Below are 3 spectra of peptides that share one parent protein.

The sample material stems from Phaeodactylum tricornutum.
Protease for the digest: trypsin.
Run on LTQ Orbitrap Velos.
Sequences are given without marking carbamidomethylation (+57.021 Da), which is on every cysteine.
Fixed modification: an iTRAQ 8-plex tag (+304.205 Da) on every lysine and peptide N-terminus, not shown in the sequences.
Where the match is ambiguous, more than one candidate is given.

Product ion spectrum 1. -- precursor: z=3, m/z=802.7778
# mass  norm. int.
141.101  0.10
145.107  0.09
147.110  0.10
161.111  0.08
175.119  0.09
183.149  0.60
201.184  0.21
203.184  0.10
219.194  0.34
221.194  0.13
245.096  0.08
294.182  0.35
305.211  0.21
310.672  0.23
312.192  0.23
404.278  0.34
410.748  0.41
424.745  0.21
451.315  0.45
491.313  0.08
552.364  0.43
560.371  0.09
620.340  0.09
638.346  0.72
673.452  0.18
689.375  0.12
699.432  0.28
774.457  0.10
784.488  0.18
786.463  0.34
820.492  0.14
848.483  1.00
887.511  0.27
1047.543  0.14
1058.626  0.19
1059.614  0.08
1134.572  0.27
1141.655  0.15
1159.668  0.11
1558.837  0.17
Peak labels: y1 451.315; y2 552.364; y3 699.432; y4 786.463; y5 887.511; y6 1047.543; y7 1134.572; y11 1558.837; b1 404.278; b2 491.313; b3 638.346; b5 848.483; b7 1058.626; b8 1159.668; b3-H2O 620.340; b5-CH4SO 784.488; b8-H2O 1141.655; a5 820.492; internal M[Oxidation]P 245.096; internal PIT-H2O 294.182; internal PIT 312.192; whole tag 305.211
Possible peptides:
1. VSM[Oxidation]PIPITLSCTSFTK 99%

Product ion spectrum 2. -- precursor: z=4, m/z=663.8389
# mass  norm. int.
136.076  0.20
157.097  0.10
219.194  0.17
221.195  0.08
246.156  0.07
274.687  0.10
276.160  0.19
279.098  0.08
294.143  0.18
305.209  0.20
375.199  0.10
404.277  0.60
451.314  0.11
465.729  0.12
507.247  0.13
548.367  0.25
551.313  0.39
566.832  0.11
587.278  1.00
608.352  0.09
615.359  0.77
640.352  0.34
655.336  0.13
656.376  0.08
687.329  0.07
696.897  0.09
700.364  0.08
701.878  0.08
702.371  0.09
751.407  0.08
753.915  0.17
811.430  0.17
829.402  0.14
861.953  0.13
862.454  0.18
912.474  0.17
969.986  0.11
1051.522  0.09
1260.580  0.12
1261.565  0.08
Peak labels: y2 246.156; y3 375.199; y5 587.278; y5(2+) 294.143; y6 700.364; y7(2+) 566.832; y8(2+) 640.352; y9(2+) 696.897; y10(2+) 753.915; y11(2+) 811.430; y12(2+) 861.953; y13(2+) 912.474; y14(2+) 969.986; y15(2+) 1051.522; b1 404.277; b2 551.313; b4 829.402; b8 1260.580; y8-CH4SO(2+) 608.352; internal YD 279.098; immonium Y 136.076; y12(2+) isotope 862.454
Possible peptides:
1. VM[Oxidation]YDTTDNIM[Oxidation]KIPDEAR 99%

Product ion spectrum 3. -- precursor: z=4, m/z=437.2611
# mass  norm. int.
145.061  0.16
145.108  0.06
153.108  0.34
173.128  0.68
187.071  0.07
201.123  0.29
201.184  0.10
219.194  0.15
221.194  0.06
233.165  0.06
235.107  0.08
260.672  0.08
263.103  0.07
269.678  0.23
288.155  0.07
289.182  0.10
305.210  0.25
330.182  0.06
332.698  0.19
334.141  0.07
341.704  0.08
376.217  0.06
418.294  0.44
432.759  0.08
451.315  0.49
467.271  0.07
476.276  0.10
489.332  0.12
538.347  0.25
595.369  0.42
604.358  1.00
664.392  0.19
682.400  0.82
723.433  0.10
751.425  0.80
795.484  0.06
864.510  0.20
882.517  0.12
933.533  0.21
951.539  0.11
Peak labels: y1 451.315; y2 538.347; y2(2+) 269.678; y3 595.369; y4 682.400; y4(2+) 341.704; y5 795.484; y6 882.517; b1 418.294; b2 489.332; b3 604.358; b4 751.425; b5 864.510; b6 951.539; y2-H2O(2+) 260.672; y3-H2O(2+) 289.182; y4-H2O 664.392; y4-H2O(2+) 332.698; b6-H2O 933.533; a4 723.433; precursor-H2O(4+) 432.759; internal SG 145.061; internal IS-CO 173.128; internal AD 187.071; internal IS 201.123; internal DF-CO 235.107; internal DF 263.103; internal SIS 288.155; internal ADF 334.141; whole tag 305.210
Possible peptides:
1. LADFISISGSK 99%

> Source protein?
Uncharacterized protein (PHATRDRAFT_19901, B7FXQ3).

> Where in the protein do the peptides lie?
VSMPIPITLSCTSFTK (284-299), VMYDTTDNIMKIPDEAR (558-574), LADFISISGSK (575-585).

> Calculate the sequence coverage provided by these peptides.
Of the 900 residues in the protein, the peptides cover 44, or 5%.